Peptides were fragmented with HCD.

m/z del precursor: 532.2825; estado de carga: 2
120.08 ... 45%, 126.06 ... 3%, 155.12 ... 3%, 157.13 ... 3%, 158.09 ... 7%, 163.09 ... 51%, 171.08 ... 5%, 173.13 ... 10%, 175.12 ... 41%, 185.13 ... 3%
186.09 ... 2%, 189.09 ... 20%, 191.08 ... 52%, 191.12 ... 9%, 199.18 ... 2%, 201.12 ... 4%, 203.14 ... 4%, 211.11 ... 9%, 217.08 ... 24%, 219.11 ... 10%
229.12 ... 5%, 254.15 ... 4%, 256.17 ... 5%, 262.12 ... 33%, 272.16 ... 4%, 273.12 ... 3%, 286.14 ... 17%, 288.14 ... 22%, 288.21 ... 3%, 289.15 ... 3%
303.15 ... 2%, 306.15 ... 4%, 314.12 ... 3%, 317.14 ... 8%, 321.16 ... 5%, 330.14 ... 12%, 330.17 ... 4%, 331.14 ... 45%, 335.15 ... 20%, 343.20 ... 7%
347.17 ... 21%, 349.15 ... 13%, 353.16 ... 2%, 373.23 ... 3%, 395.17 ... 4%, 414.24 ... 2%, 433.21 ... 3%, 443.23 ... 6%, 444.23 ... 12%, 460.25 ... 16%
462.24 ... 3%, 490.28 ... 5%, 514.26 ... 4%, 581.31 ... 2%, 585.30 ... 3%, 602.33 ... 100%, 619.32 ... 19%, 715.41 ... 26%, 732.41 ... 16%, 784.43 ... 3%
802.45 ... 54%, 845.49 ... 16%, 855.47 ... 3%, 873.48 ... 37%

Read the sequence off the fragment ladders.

The neutral mass is 1062.550 Da for the 2+ precursor at m/z 532.2825.

y ladder as read from the C-terminus, with water plus a proton (19.018) as the base:
y1 175.12: +156.10 = R
y3 347.17: +172.05 = a gap (could be D + G, in either order)
y4 460.25: +113.08 = L/I
y6 602.33: +142.08 = possibly A + A
y7 715.41: +113.08 = L/I
y8 802.45: +87.04 = S
y9 873.48: +71.03 = A
Taking the last y ion from MH+ leaves 190.08 = F with the terminal +43.01

Reading the b ions from the N-terminus, with a proton (1.007) as the start:
b1 191.08: +190.07 = F with the terminal +43.01
b2 262.12: +71.04 = A
b3 349.15: +87.03 = S
b4 462.24: +113.09 = L/I

Putting the steps together: [Carbamyl]-FASL<142.08>L<172.05>R. This is not a full sequence. L stands for leucine or isoleucine, which have the same mass.

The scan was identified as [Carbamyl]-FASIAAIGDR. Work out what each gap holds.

AA accounts for the 142.08 gap (calc. 142.074).
GD accounts for the 172.05 gap (calc. 172.048).
Total: 1062.546 Da calculated, 1062.550 Da from the precursor.

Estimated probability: 99%
Matched peaks: {"y1": 175.12, "y3": 347.17, "y4": 460.25, "y6": 602.33, "y7": 715.41, "y8": 802.45, "y9": 873.48, "b1": 191.08, "b2": 262.12, "b3": 349.15, "b4": 462.24, "y1-NH3": 158.09, "y2-NH3": 273.12, "y3-NH3": 330.14, "y4-NH3": 443.23, "y5-NH3": 514.26, "y6-NH3": 585.30, "y8-H2O": 784.43, "y9-H2O": 855.47, "b3-H2O": 331.14, "b4-H2O": 444.23, "a1": 163.09, "a3": 321.16, "internal IA-CO": 157.13, "internal SI-CO": 173.13, "internal IA": 185.13, "internal SI": 201.12, "internal ASI-H2O": 254.15, "internal IAA": 256.17, "internal ASI": 272.16, "internal IGD": 286.14, "internal ASIA": 343.20, "immonium F": 120.08}